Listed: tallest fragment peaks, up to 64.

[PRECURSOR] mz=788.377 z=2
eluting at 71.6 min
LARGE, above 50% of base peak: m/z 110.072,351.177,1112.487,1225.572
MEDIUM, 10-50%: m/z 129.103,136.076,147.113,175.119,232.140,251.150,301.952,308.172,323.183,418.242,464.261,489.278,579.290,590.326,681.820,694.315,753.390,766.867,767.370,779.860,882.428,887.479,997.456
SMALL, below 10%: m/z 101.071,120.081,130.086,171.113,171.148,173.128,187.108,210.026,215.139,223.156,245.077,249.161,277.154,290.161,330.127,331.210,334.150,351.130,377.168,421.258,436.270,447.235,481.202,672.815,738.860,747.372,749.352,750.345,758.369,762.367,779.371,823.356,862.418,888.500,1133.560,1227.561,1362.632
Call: [+43.0058]-GLHLDDEYTASVGR
How sure: high, 85%
Modified residues: carbamylation on the N-terminus
Elemental formula: C66H102N20O25
Explained intensity: 71%
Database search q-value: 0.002
Precursor neutral mass: 1574.739 Da
Fragment assignments: {"351.18": "b3", "110.07": "imm H", "1112.49": "y10", "1225.57": "y11", "681.82": "y12^2", "464.26": "b4", "251.15": "int(LH)", "997.46": "y9", "323.18": "a3", "136.08": "imm Y", "753.39": "y7", "175.12": "y1", "779.86": "parent-17^2", "232.14": "y2", "882.43": "y8", "590.33": "y6", "579.29": "b5", "418.24": "y4", "489.28": "y5", "694.32": "b6", "223.16": "int(LH-28)", "779.37": "parent-18^2", "331.21": "y3", "823.36": "b7", "1362.63": "y12", "481.20": "int(HLDD)", "187.11": "int(SV)", "245.08": "int(DE)", "436.27": "a4"}

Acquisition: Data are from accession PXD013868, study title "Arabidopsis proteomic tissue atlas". This one is from Arabidopsis thaliana. Experimental condition: strain: Columbia-0; genotype: wild type. The digesting enzyme was trypsin. MS2 spectra: HCD, acquired on Q Exactive HF.